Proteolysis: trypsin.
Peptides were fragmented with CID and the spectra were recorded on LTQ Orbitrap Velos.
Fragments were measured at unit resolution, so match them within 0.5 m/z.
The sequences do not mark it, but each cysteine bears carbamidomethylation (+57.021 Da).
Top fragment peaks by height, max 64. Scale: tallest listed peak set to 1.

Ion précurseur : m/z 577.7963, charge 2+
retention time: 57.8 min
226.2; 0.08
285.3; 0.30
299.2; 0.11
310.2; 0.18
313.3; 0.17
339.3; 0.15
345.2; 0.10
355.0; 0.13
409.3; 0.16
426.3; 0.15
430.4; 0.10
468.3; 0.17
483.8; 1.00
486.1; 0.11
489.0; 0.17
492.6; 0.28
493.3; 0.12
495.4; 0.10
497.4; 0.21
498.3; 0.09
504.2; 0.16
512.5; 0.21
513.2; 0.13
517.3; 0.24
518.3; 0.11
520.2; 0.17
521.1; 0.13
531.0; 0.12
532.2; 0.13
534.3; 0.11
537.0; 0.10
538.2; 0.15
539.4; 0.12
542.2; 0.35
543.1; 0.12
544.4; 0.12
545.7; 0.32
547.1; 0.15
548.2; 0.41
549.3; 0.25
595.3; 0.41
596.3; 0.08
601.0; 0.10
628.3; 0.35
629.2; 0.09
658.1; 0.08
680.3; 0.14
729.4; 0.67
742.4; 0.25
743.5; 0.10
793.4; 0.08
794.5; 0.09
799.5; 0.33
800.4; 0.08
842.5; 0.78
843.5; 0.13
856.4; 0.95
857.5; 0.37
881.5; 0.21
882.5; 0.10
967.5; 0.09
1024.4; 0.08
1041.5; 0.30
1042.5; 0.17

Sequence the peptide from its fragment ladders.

The 2+ precursor at m/z 577.7963 corresponds to a neutral mass of 1153.578 Da.

y ions read from the C-terminal end; the starting point is water plus a proton (19.018):
y2 310.2: +291.2 = a gap that could be C(+57.02) + M, or K/Q + Y
y3 409.3: +99.1 = V
y4 538.2: +128.9 = E
y5 595.3: +57.1 = G
y6 742.4: +147.1 = F
y7 799.5: +57.1 = G
y8 856.4: +56.9 = G
y10 1041.5: +185.1 = a gap that could be A + N, or G + K/Q
How far from the last y ion to MH+? 113.1 = L/I

Partial sequence: L{185.1}GGFGEV{291.2}. Mass does not tell L from I, so L stands for either.

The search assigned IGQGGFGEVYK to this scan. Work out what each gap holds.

Gap 185.1 -> GQ (185.080)
Gap 291.2 -> YK (291.158)
The peptide's calculated mass is 1153.577 Da.

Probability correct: 90%
Next best: LGQGGFGEVYK (confidence 10%)
Explained peaks for the first candidate:
* 299.2 = b3+
* 310.2 = y2+
* 339.3 = b4-NH3+
* 409.3 = y3+
* 520.2 = y4-H2O+
* 538.2 = y4+
* 595.3 = y5+
* 596.3 = y5+ iso1
* 742.4 = y6+
* 743.5 = y6+ iso1
* 799.5 = y7+
* 800.4 = y7+ iso1
* 856.4 = y8+
* 857.5 = y8+ iso1
* 1024.4 = y10-NH3+
* 1041.5 = y10+
* 1042.5 = y10+ iso1